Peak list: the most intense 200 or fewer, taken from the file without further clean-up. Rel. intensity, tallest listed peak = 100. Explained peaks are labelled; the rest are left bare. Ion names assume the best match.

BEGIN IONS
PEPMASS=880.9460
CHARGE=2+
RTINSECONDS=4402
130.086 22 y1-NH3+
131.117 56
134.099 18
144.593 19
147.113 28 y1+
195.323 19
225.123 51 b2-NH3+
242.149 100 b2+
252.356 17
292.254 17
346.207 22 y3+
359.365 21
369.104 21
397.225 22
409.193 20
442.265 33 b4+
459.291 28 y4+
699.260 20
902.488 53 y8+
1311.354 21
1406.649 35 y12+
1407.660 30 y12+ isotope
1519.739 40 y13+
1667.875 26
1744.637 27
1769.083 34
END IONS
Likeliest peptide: LQLSEC[Carbamidomethyl]QSQLDLAQK
Chance of being right: 0.99
Mods: carbamidomethylation on C6 | Monoisotopic mass: 1759.8774 Da | Mass error: -0.0 ppm | Matched intensity: 55% | Source protein: Ribosome binding protein 1a (RRBP1, A0A671YV38) | Position in protein: 920-934 | Species: Sparus aurata | Precursor neutral mass: 1759.877 Da | Residues whose order the peaks leave open: L1-Q2, E5-Q7, S8-D11, A13-Q14

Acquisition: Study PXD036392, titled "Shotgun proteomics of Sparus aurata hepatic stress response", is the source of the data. Source organism: Sparus aurata. Label-free shotgun proteomics of gilthead seabream liver to characterise the hepatic stress response. Three separate trials (overcrowding, repeated net handling with air exposure, and hypoxia) each compared a control group with a challenged group in triplicate tanks, with two fish sampled per tank. Sample conditions: material: liver; trial: hypoxia; time: 48 h. The digest was prepared with trypsin. Data were collected on Q Exactive.